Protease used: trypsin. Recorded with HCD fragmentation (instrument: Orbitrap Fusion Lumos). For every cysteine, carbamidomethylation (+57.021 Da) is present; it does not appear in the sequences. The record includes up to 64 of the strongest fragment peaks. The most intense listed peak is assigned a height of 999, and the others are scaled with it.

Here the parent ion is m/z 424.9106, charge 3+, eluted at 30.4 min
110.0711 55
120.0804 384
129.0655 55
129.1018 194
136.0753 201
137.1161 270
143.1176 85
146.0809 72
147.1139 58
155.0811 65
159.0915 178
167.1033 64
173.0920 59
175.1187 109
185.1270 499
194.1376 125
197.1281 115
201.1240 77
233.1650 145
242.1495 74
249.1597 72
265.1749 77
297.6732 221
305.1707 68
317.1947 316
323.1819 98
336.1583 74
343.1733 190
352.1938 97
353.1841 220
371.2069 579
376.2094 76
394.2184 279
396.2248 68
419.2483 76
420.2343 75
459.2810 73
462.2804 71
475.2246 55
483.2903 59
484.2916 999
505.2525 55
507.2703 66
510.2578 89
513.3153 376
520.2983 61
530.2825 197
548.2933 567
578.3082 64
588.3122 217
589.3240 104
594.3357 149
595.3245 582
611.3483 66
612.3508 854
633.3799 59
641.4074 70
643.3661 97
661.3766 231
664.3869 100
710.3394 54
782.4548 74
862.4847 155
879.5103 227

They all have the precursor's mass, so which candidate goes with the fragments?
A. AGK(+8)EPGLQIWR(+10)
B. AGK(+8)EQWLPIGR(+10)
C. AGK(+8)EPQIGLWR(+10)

Candidate A, AGK(+8)EPGLQIWR(+10).

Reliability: almost certain, 99%
Fragment ions:
484.29,y3
612.35,y4
595.32,y4-NH3
371.21,y2
548.29,b6
185.13,y1
394.22,b4
661.38,b7
879.51,y7
530.28,b6-H2O
159.09,Imm-W
862.48,y7-NH3
594.34,y4-H2O
194.14,internal GK(+8)
323.18,internal GK(+8)E
643.37,b7-H2O
265.17,b3
376.21,b4-H2O
420.23,internal GK(+8)EP
242.15,internal LQ
782.45,y6
396.22,internal PGLQ
305.17,internal GK(+8)E-H2O
155.08,internal PG
520.30,a6
633.38,a7
129.07,b2